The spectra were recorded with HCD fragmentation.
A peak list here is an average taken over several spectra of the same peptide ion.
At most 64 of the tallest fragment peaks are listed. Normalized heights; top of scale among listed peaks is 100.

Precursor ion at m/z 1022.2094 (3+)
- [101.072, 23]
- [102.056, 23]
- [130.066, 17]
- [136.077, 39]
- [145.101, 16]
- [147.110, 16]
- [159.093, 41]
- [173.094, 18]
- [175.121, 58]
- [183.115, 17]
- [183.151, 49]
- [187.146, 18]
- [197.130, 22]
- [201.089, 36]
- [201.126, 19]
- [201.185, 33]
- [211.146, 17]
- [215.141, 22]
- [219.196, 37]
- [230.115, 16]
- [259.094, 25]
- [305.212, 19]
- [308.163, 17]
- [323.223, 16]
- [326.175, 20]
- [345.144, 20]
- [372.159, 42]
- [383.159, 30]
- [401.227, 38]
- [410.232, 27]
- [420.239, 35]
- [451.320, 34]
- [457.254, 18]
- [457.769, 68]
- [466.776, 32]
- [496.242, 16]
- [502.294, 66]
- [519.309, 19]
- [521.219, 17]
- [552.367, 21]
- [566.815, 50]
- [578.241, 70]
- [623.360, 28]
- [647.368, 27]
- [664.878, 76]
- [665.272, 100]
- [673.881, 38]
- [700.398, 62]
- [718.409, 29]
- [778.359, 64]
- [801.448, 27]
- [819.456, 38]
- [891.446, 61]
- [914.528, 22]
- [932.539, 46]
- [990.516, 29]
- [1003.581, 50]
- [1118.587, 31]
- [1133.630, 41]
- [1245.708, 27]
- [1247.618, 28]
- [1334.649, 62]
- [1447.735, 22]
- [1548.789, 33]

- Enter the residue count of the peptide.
  26 residues long.

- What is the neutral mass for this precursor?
  (m/z − 1.00728) × 3 = 3063.606 Da.

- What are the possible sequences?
  - [iTRAQ8plex]-DVQATLAELTAVTISEQVLLSGGC[Carbamidomethyl]ER (confident)

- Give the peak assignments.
  101.072 immonium Q, 102.056 immonium E, 145.101 int(AT-CO), 173.094 int(AT), 175.121 y1, 183.115 int(VT-H2O), 187.146 int(TL-CO), 197.130 int(TL-H2O), 201.089 int(AE), 201.126 int(VT), 215.141 int(TL), 305.212 tag ion, 345.144 int(SEQ), 420.239 b1, 519.309 b2, 521.219 y4, 578.241 y5, 647.368 b3, 665.272 y6, 700.398 b4-H2O, 718.409 b4, 778.359 y7, 801.448 b5-H2O, 819.456 b5, 891.446 y8, 914.528 b6-H2O, 932.539 b6, 990.516 y9, 1003.581 b7, 1118.587 y10, 1245.708 b9, 1247.618 y11, 1334.649 y12, 1447.735 y13, 1548.789 y14

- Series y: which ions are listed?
  y1, y4, y5, y6, y7, y8, y9, y10, y11, y12, y13 and y14.

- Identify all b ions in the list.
  b1, b2, b3, b4, b5, b6, b7 and b9.